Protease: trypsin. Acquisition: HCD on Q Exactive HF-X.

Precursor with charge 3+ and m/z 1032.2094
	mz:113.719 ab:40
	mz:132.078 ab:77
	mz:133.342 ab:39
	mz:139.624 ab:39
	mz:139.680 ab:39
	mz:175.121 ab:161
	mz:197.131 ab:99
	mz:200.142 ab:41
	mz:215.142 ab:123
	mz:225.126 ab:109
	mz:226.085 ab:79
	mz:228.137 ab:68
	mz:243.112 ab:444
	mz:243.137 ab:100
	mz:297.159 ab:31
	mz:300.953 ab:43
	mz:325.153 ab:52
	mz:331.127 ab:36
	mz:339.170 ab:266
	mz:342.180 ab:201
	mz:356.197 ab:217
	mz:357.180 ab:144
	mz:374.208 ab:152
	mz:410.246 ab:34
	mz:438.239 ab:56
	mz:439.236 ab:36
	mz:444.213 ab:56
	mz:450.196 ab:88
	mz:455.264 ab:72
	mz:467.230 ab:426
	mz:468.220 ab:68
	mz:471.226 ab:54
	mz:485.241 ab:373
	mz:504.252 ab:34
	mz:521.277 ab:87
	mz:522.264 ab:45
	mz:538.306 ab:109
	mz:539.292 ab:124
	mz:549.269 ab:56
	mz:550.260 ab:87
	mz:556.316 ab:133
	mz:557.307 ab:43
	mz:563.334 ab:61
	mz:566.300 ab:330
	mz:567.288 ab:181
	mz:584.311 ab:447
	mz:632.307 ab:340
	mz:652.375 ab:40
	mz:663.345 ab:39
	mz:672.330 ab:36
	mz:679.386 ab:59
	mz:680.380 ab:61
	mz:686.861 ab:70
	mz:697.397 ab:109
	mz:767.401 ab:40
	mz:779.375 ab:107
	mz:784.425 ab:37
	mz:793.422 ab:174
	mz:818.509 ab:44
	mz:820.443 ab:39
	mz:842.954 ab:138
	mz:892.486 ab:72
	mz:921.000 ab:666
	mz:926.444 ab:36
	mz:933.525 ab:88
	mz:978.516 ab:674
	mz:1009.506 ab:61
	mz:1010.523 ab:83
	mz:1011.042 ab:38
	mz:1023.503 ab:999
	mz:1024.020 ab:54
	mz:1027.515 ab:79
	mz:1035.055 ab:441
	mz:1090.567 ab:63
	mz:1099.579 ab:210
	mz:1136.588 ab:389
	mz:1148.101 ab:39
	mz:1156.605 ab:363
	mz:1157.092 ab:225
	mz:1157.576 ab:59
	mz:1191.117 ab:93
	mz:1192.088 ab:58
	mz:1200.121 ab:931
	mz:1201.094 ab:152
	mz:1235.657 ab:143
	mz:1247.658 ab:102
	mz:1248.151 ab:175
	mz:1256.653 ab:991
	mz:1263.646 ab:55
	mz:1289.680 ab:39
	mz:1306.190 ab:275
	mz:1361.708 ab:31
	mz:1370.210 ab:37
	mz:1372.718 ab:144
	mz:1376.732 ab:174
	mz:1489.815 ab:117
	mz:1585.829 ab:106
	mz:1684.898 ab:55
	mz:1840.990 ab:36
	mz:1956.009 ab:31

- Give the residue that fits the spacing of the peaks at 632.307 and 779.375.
  The gap amounts to 147.068; the matching residue is phenylalanine (F) at residue mass 147.068.

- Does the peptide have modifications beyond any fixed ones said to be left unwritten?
  Nope.

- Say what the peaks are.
  175.121 -> y1 +R, 632.307 -> y6, 779.375 -> y7 +F, 926.444 -> y8 +F, 1023.503 -> y9 +P, 1136.588 -> y10 +L, 1235.657 -> y11 +V, 1372.718 -> y12 +H, 686.861 -> y12 2+, 1585.829 -> y15 +GGV, 793.422 -> y15 2+, 1684.898 -> y16 +V, 842.954 -> y16 2+, 892.486 -> y17 2+ +V, 1840.990 -> y18 +G, 921.000 -> y18 2+, 243.137 -> b2 +EL, 357.180 -> b3 +N, 485.241 -> b4 +Q, 584.311 -> b5 +V, 697.397 -> b6 +L, 784.425 -> b7 +S, 1027.515 -> b9 +NE, 1090.567 -> y21-NH3 2+, 1191.117 -> y23-NH3 2+, 1247.658 -> y24-NH3 2+, 225.126 -> b2-H2O, 339.170 -> b3-H2O, 467.230 -> b4-H2O, 566.300 -> b5-H2O, 567.288 -> b5-NH3, 679.386 -> b6-H2O, 767.401 -> b7-NH3, 1009.506 -> b9-H2O, 215.142 -> a2, 556.316 -> a5, 200.142 -> internal LN-CO, 228.137 -> internal LN, 243.112 -> internal NQ, 331.127 -> internal SNE, 342.180 -> internal NQV, 356.197 -> internal LNQ, 444.213 -> internal LSNE, 455.264 -> internal LNQV, 471.226 -> internal NELN, 1248.151 -> y24-NH3 2+ iso1

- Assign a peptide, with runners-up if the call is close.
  {"ELNQVLSNELNGVVGGVHVLPFFPSTGDR": "90%"}

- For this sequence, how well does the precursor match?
  The computed m/z is 1032.2034; the error is therefore +5.8 ppm.

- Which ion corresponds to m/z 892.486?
  The identity of the m/z 892.486 peak is y17 2+: the last 17 residues (VVGGVHVLPFFPSTGDR), charge 2+.

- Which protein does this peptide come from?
  Sucrose phosphorylase (gtfA, A0AB35FY39, Leuconostoc gelidum), residues 23 to 51 (other genes whose proteins hold it: 2).